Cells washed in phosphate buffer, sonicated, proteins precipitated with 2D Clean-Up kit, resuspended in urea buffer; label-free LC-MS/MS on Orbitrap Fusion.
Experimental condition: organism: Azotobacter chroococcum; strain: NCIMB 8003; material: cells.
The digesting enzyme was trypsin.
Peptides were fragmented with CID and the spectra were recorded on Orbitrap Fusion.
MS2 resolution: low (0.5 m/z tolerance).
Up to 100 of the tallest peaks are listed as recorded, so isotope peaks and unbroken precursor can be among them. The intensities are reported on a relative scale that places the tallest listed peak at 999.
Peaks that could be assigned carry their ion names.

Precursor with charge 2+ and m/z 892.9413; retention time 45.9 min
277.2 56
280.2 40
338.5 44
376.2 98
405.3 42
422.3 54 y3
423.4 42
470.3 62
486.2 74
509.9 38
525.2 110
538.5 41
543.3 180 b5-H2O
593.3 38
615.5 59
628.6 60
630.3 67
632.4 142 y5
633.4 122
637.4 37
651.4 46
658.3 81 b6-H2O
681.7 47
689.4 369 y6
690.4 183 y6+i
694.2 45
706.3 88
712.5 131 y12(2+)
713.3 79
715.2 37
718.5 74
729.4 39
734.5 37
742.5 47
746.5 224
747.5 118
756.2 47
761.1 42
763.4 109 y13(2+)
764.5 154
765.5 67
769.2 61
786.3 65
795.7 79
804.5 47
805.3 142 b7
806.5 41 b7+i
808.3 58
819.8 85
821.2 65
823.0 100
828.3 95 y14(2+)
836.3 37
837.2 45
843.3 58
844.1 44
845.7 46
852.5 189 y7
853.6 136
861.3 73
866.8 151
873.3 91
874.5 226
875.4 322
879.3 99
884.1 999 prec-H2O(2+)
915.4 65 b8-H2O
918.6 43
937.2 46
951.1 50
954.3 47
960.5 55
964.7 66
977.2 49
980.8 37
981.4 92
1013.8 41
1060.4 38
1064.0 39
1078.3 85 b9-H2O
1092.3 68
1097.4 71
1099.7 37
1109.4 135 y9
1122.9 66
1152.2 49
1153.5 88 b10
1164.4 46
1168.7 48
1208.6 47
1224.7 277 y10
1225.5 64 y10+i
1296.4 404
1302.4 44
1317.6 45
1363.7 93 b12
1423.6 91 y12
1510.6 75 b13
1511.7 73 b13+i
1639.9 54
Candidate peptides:
1) EMTKADEQYGPLFQK (firm)
Modified residues: none
Precursor mass error: +12.9 ppm
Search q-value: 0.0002
Precursor neutral mass: 1783.868 Da